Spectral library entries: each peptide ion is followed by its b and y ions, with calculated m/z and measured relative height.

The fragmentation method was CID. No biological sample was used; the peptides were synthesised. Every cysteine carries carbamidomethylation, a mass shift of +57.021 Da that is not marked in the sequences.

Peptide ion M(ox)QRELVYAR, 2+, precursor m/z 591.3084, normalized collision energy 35
561.245 50 b4
621.372 50 y5
773.397 50 b6
1007.498 100 b8

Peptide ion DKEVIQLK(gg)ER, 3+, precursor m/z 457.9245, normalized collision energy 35
175.119 8 y1
244.129 7 b2
273.653 10 y3++
293.166 8 b5++
304.162 61 y2
330.195 38 y4++
357.195 51 b6++
373.172 4 b3
394.225 34 y5++
413.737 23 b7++
450.767 17 y6++
472.240 39 b4
500.301 3 y7++
534.806 20 b8++
546.299 100 y3
564.822 14 y8++
585.324 60 b5
599.327 7 b9++
628.870 1 y9++
659.383 87 y4
713.383 35 b6
787.442 15 y5
826.467 9 b7

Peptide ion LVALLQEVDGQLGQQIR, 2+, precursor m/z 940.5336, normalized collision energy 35
284.197 2 b3
288.203 6 y2
397.281 6 b4
416.262 22 y3
510.365 9 b5
544.320 20 y4
601.342 100 y5
621.826 2 y11++
638.424 9 b6
685.855 2 y12++
714.426 63 y6
742.397 2 y13++
767.466 20 b7
798.939 9 y14++
834.457 9 y15++
842.484 13 y7
866.535 28 b8
883.992 4 y16++
899.506 57 y8
981.562 29 b9
1014.533 57 y9
1038.583 9 b10
1113.601 33 y10
1166.642 38 b11
1242.644 28 y11
1279.726 55 b12
1336.747 15 b13
1370.702 23 y12
1464.806 19 b14
1483.786 9 y13
1592.864 12 b15
1705.948 27 b16

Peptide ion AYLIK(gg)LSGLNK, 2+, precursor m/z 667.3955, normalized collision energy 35
235.108 13 b2
261.156 8 y2
348.192 25 b3
374.240 4 y3
431.261 22 y4
437.261 3 y7++
461.276 7 b4
493.803 19 y8++
518.293 29 y5
537.321 1 b9++
550.345 42 y9++
631.377 100 y6
631.877 25 y10++
703.414 38 b5
816.498 15 b6
873.515 44 y7
903.530 16 b7
960.551 4 b8
986.599 22 y8
1073.635 10 b9
1099.683 7 y9
1187.678 7 b10

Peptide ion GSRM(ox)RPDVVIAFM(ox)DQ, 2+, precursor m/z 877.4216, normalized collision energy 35
409.139 2 y3
556.207 2 y4
564.303 2 b10++
599.822 1 b11++
604.298 2 b5
627.244 4 y5
673.356 2 b12++
740.328 20 y6
746.874 3 b13++
804.387 100 b14++
805.395 29 y13++
816.378 14 b7
839.397 2 y7
848.911 1 y14++
915.447 2 b8
938.465 8 y8
1127.599 1 b10
1150.545 2 y10

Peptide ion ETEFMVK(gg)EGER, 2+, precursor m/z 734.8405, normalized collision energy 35
231.098 5 b2
304.162 10 y2
360.140 10 b3
361.183 56 y3
416.220 4 y6++
481.740 10 y7++
490.226 83 y4
507.209 10 b4
555.274 23 y8++
583.263 2 b9++
619.795 72 y9++
638.249 16 b5
670.319 20 y10++
737.317 1 b6
831.432 100 y6
962.472 61 y7
979.455 17 b7
1108.498 17 b8
1109.541 41 y8
1165.519 5 b9
1238.583 5 y9
1294.562 8 b10
1339.631 1 y10

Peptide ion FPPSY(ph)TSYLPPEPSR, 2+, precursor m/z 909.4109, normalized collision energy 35
359.204 5 y3
488.246 1 y4
585.299 3 y5
672.243 2 b5
682.352 100 y6
738.824 1 y12++
773.291 2 b6
787.350 6 y13++
795.436 14 y7
835.877 11 y14++
860.323 5 b7
958.499 2 y8
1023.386 6 b8
1045.531 3 y9
1136.470 59 b9
1146.579 3 y10
1233.523 2 b10
1330.576 1 b11
1389.609 1 y11
1459.618 4 b12
1476.641 1 y12
1573.693 10 y13

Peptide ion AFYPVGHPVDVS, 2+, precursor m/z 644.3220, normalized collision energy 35
205.118 1 y2
219.113 10 b2
382.176 22 b3
386.692 1 b7++
453.738 15 y9++
479.229 2 b4
516.266 8 y5
535.269 85 y10++
542.267 13 b10++
578.297 33 b5
591.801 58 b11++
608.803 8 y11++
653.325 1 y6
710.347 10 y7
772.378 6 b7
809.415 2 y8
906.468 100 y9
968.499 4 b9
1069.531 10 y10
1083.526 9 b10
1182.594 2 b11

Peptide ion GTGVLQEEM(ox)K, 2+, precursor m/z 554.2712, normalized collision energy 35
294.148 9 y2
315.166 18 b4
397.192 8 y6++
423.191 10 y3
428.250 13 b5
446.726 3 y7++
475.237 22 y8++
525.760 3 y9++
680.292 50 y5
685.352 4 b7
793.376 100 y6
814.394 4 b8
892.444 3 y7
949.466 13 y8
961.430 6 b9

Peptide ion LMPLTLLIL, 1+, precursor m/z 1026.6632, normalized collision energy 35
471.354 3 y4
556.316 2 b5
572.402 3 y5
669.400 12 b6
685.486 5 y6
782.539 71 y7
895.569 100 b8
913.579 6 y8

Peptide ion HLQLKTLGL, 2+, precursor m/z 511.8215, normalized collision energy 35
189.123 5 y2
251.150 100 b2
302.207 6 y3
310.698 2 b5++
361.221 40 b6++
379.209 14 b3
386.750 3 y7++
417.763 27 b7++
443.292 3 y8++
446.274 15 b8++
492.293 37 b4
531.350 18 y5
620.388 33 b5
644.434 37 y6
721.436 7 b6
772.493 89 y7
834.520 7 b7
885.577 35 y8
891.541 4 b8